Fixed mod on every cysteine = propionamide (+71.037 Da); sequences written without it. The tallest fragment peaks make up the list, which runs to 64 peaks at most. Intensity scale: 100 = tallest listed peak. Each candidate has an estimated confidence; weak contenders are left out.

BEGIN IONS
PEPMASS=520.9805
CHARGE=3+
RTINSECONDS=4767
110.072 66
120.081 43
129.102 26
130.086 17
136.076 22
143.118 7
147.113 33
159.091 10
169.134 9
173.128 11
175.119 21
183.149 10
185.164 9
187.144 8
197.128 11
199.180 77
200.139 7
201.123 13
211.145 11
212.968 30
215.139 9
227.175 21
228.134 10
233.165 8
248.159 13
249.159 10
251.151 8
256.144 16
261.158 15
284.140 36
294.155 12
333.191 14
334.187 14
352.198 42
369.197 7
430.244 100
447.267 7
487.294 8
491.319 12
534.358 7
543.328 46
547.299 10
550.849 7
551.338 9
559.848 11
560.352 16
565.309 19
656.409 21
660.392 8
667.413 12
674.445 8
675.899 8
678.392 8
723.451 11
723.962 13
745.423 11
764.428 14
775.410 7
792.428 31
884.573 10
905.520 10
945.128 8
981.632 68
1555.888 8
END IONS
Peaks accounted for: Imm-H 110.072; a2 129.102; y1-NH3 130.086; y1 147.113; Imm-W 159.091; b3 294.155; y2 333.191; y3 430.244; y4 543.328; b6-H2O 547.299; b6 565.309; y5 656.409; b7 678.392; b8-NH3 775.410; b8 792.428; b9 905.520
Leading candidate: VGHIGTLNLIIPWK
Estimated confidence: secure, 99%
Modifications: none | Molecular formula: C75H121N19O17 | Intensity explained: 36% | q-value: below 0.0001 | Protein: Vacuolar protein sorting 13 homolog A (VPS13A, F1MM35) | Taxon: Bos taurus | Measured neutral mass: 1559.920 Da

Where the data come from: Source organism: Bos taurus. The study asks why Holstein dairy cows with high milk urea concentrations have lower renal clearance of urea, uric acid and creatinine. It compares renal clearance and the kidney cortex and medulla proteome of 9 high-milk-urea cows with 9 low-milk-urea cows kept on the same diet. Sample conditions: strain: German Holstein; material: kidney cortex and medulla; medium: total mixed ration, 15% crude protein. Proteolysis was carried out with trypsin. Instrument for these spectra: Q Exactive HF.